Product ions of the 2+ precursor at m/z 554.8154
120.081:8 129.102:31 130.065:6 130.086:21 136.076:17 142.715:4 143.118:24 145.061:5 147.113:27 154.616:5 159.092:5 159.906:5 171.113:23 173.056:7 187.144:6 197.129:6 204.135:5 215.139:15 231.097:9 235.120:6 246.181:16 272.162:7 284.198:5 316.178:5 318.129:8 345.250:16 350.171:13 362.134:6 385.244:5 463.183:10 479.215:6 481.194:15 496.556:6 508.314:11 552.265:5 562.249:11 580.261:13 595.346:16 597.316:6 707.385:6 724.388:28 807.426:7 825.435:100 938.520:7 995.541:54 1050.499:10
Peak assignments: 147.113 is y1; 246.181 is y2; 345.250 is y3; 508.314 is y4; 595.346 is y5; 724.388 is y6; 825.435 is y7; 938.520 is y8; 995.541 is y9; 171.113 is b2; 284.198 is b3; 385.244 is b4; 129.102 is y1-H2O; 130.086 is y1-NH3; 807.426 is y7-H2O; 143.118 is a2; 187.144 is int. IT-CO; 197.129 is int. IT-H2O; 215.139 is int. IT; 231.097 is int. TE; 272.162 is int. GIT; 318.129 is int. TES; 350.171 is int. SYV; 479.215 is int. ESYV; 481.194 is int. TESY; 136.076 is immonium Y
Candidate peptides: {"LGITESYVVK": "99%"}
Theoretical neutral mass: 1107.6176 Da; Precursor mass error: -1.2 ppm; Matched intensity: 79%; Organism: Trichoplusia ni; Precursor neutral mass: 1107.616 Da; Residues whose order the peaks leave open: none

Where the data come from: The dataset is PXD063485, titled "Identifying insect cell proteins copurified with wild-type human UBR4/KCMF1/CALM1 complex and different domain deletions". Source organism: Trichoplusia ni. Sample conditions: strain: High Five cells; material: purified recombinant human UBR4/KCMF1/CALM1 complex with copurified insect proteins; extract: HisTrap affinity and size-exclusion purification. Cleaved with trypsin. Note that the data were acquired on Orbitrap Exploris 480 with HCD fragmentation.